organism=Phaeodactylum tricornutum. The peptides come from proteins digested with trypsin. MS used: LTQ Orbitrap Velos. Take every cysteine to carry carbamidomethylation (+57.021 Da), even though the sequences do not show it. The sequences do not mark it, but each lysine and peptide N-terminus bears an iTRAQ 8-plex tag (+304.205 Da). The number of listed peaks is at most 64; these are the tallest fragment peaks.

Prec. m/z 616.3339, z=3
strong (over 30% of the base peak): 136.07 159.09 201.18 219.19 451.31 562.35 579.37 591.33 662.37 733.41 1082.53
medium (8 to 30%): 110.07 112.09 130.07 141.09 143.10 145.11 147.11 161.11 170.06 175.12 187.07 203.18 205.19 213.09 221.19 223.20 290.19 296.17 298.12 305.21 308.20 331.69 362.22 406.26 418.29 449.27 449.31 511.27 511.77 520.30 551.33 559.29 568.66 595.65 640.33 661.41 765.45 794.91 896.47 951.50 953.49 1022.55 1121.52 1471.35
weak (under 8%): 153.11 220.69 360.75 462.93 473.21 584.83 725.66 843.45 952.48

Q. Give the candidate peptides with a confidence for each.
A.
1. TNAAAYGEWQK [99%]

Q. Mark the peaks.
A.
  159.09 immonium W
  136.07 immonium Y
  451.31 y1
  733.41 b5
  662.37 b4
  591.33 b3
  562.35 y2-NH3
  1082.53 b8
  579.37 y2
  765.45 y3
  305.21 intact tag
  896.47 b6
  520.30 b2
  953.49 b7
  951.50 y5
  406.26 b1
  187.07 internal GE
  290.19 y2²⁺

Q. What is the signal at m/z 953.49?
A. That peak, m/z 953.49, is b7: the first 7 residues (TNAAAYG), charge 1+.

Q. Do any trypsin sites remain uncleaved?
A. No, none.

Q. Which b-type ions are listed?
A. b1, b2, b3, b4, b5, b6, b7 and b8.

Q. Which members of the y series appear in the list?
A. y1, y2, y3 and y5.